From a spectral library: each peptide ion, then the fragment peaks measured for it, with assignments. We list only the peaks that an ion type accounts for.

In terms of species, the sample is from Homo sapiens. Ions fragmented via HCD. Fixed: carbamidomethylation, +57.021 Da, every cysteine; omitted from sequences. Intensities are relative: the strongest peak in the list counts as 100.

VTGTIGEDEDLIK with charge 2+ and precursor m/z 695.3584
129.102 : 12 = y1-H2O+
130.086 : 9 = y1-NH3+
147.113 : 19 = y1+
159.077 : 7 = internal TG
173.128 : 36 = a2+
183.113 : 4 = b2-H2O+
201.123 : 38 = b2+
229.118 : 4 = internal DL
240.135 : 11 = b3-H2O+
242.113 : 10 = internal TGT-H2O
260.124 : 8 = internal TGT
260.197 : 7 = y2+
341.181 : 20 = b4-H2O+
359.191 : 16 = b4+
373.281 : 7 = y3+
454.266 : 6 = b5-H2O+
586.295 : 7 = y11-H2O++
617.346 : 9 = y5+
732.373 : 8 = y6+
861.413 : 9 = y7+
918.441 : 100 = y8+
1031.526 : 28 = y9+
1132.566 : 9 = y10+
1189.593 : 41 = y11+
1290.629 : 6 = y12+
Estimated confidence: very strong

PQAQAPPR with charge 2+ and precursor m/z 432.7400
158.093 : 2 = y1-NH3+
175.120 : 21 = y1+
198.125 : 14 = a2+
200.104 : 3 = internal QA
209.092 : 2 = b2-NH3+
226.120 : 39 = b2+
255.147 : 6 = y2-NH3+
272.173 : 5 = y2+
279.147 : 2 = b3-H2O+
297.158 : 12 = b3+
351.217 : 4 = y3-H2O+
352.200 : 28 = y3-NH3+
369.227 : 30 = y3+
423.238 : 4 = y4-NH3+
424.227 : 5 = prec-NH3++
440.264 : 23 = y4+
551.298 : 8 = y5-NH3+
568.320 : 24 = y5+
639.361 : 100 = y6+
750.394 : 22 = y7-NH3+
767.419 : 24 = y7+
Estimated confidence: very strong

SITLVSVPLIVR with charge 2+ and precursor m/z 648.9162
158.092 : 3 = y1-NH3+
173.128 : 45 = a2+
175.119 : 17 = y1+
183.149 : 9 = internal PL-CO
185.166 : 5 = internal LV-CO
187.108 : 2 = internal VS
187.144 : 34 = internal IT-CO
197.128 : 7 = internal VP
201.123 : 31 = b2+
211.144 : 8 = internal PL
213.160 : 4 = internal LV
215.139 : 25 = internal IT
282.181 : 9 = internal LVS-H2O
284.161 : 36 = b3-H2O+
300.192 : 7 = internal LVS
302.171 : 32 = b3+
314.207 : 5 = internal TLV
324.227 : 4 = internal PLI
383.230 : 10 = internal VSVP
397.245 : 22 = b4-H2O+
415.252 : 9 = b4+
580.382 : 5 = y5-NH3+
597.407 : 51 = y5+
696.474 : 17 = y6+
783.508 : 100 = y7+
882.577 : 58 = y8+
995.663 : 22 = y9+
1096.707 : 25 = y10+
Estimated confidence: very strong

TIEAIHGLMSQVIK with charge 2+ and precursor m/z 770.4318
110.072 : 39 = H immonium
129.102 : 39 = y1-H2O+
130.086 : 26 = y1-NH3+
147.113 : 62 = y1+
187.144 : 100 = a2+
215.139 : 69 = b2+
251.151 : 11 = internal IH
260.197 : 40 = y2+
344.182 : 45 = b3+
359.264 : 10 = y3+
397.206 : 18 = b4-H2O+
415.218 : 85 = b4+
506.784 : 53 = y9++
510.293 : 13 = b5-H2O+
574.356 : 15 = y5+
598.845 : 10 = y11++
637.367 : 13 = a6+
647.346 : 11 = b6-H2O+
663.367 : 38 = y12++
665.358 : 23 = b6+
705.395 : 15 = y6+
722.388 : 13 = b7+
818.483 : 13 = y7+
835.467 : 18 = b8+
875.503 : 91 = y8+
966.509 : 27 = b9+
1012.559 : 98 = y9+
1035.526 : 10 = b10-H2O+
1125.650 : 18 = y10+
1163.593 : 15 = b11-H2O+
1181.594 : 30 = b11+
1196.671 : 11 = y11+
1280.670 : 35 = b12+
1325.730 : 22 = y12+
Estimated confidence: very strong

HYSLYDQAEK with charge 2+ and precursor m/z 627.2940
101.071 : 5 = Q immonium
101.108 : 3 = K immonium
102.055 : 8 = E immonium
110.072 : 100 = H immonium
129.102 : 54 = y1-H2O+
130.087 : 11 = y1-NH3+
136.076 : 12 = Y immonium
147.113 : 17 = y1+
201.123 : 4 = internal SL
244.092 : 5 = internal DQ
258.144 : 10 = y2-H2O+
273.134 : 55 = a2+
276.155 : 8 = y2+
301.129 : 56 = b2+
347.193 : 9 = y3+
388.159 : 5 = b3+
407.157 : 4 = internal YDQ
457.242 : 4 = y4-H2O+
458.224 : 7 = y4-NH3+
475.252 : 11 = y4+
479.214 : 3 = internal SLYD
483.237 : 3 = b4-H2O+
501.246 : 6 = b4+
590.279 : 7 = y5+
618.286 : 8 = prec-H2O++
664.308 : 6 = b5+
753.339 : 8 = y6+
779.335 : 12 = b6+
866.427 : 8 = y7+
907.394 : 6 = b7+
935.440 : 3 = y8-H2O+
953.458 : 41 = y8+
978.431 : 5 = b8+
1107.465 : 3 = b9+
1116.521 : 26 = y9+
Estimated confidence: very strong